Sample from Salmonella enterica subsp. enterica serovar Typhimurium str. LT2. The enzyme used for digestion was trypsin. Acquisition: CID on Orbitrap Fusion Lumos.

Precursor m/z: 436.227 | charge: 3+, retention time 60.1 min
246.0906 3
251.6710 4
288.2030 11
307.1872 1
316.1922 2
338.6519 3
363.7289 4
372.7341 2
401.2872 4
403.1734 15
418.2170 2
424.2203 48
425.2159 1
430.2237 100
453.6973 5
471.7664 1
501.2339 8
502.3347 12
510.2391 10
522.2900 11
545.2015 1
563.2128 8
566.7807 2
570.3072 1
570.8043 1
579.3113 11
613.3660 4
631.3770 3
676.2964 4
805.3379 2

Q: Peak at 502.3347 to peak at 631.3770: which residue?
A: The gap equals 129.0423 and corresponds to glutamate (E), which has a residue mass of 129.0426.

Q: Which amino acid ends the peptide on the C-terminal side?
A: That is arginine (R).

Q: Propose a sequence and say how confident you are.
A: MNTSELETLIR, probability 99%

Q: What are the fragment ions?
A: 288.2030 [y2]; 401.2872 [y3]; 502.3347 [y4]; 251.6710 [y4^2]; 631.3770 [y5]; 316.1922 [y5^2]; 372.7341 [y6^2]; 246.0906 [b2]; 563.2128 [b5]; 676.2964 [b6]; 805.3379 [b7]; 613.3660 [y5-18]; 307.1872 [y5-18^2]; 363.7289 [y6-18^2]; 471.7664 [y8-18^2]; 522.2900 [y9-18^2]; 579.3113 [y10-18^2]; 545.2015 [b5-18]; 430.2237 [prec-18^3]

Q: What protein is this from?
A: Propanal dehydrogenase (CoA-propanoylating) (pduP, Q9XDN1, Salmonella typhimurium), residues 1 to 11; number of other genes with the same peptide: 15.

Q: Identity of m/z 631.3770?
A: It is y5 at m/z 631.3770: the last 5 residues (ETLIR), charge 1+.